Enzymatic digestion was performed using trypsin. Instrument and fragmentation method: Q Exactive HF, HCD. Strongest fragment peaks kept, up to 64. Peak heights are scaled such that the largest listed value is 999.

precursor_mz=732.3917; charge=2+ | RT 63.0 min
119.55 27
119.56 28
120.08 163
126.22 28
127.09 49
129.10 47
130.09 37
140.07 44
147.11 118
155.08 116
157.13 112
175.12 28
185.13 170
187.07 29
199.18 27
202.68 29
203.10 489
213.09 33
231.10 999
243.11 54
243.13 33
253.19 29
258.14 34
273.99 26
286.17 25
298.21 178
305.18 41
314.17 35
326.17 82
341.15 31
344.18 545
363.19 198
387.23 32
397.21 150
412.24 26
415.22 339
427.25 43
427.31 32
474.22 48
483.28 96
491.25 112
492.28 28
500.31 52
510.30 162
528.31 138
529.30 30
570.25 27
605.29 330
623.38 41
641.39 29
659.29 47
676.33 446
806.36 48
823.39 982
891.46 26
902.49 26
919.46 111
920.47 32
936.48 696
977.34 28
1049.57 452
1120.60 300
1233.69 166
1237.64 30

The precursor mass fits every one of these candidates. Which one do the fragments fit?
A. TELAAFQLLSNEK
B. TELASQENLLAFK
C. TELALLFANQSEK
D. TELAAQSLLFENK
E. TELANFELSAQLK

Select C (TELALLFANQSEK).

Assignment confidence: 0.99
Marked peaks:
- 231.10: b2
- 823.39: y7
- 936.48: y8
- 344.18: b3
- 203.10: a2
- 1049.57: y9
- 676.33: y6
- 415.22: b4
- 605.29: y5
- 1120.60: y10
- 363.19: y3
- 298.21: int(LAL)
- 185.13: int(LA)
- 1233.69: y11
- 120.08: imm. F
- 397.21: b4-H2O
- 528.31: b5
- 147.11: y1
- 157.13: int(LA-CO)
- 491.25: y4
- 919.46: y8-NH3
- 326.17: b3-H2O
- 243.11: int(NQ)
- 500.31: a5
- 806.36: y7-NH3
- 474.22: y4-NH3
- 129.10: y1-H2O
- 623.38: b6-H2O
- 130.09: y1-NH3
- 314.17: int(ELA)
- 258.14: y2-H2O
- 213.09: b2-H2O
- 243.13: int(EL)
- 641.39: b6